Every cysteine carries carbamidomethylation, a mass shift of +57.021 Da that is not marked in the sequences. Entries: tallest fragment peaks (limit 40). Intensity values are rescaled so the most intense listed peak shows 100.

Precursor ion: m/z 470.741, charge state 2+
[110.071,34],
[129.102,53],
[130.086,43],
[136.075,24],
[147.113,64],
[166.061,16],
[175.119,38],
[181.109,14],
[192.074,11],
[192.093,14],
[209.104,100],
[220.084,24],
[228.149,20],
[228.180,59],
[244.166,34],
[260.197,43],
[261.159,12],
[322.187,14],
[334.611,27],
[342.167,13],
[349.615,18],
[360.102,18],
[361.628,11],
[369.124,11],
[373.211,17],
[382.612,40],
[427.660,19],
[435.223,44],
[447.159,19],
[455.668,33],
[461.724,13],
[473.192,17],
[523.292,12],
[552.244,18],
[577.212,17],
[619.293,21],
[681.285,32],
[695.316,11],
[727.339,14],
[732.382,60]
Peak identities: y1 147.11, y2 260.20, y5 619.29, y6 732.38, y7(2+) 435.22, b2 209.10, b3 322.19, b5 552.24, b6 681.29, y1-H2O 129.10, y1-NH3 130.09, a2 181.11, int DDE 360.10, int LDDE 473.19, imm(H) 110.07
Leading candidate: AHLDDEIK - near certain
Calculated monoisotopic mass: 939.4662 Da; Matched intensity: 52%; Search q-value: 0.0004; Protein match: Polypeptide N-acetylgalactosaminyltransferase (GALNT8, A0A9L0SIQ0); Residues: 230-237

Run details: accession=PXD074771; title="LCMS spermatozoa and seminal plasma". Species: Equus caballus. Sample details: material: spermatozoa (semen pellet). Digest: trypsin. MS2 spectra: HCD, acquired on Q Exactive HF.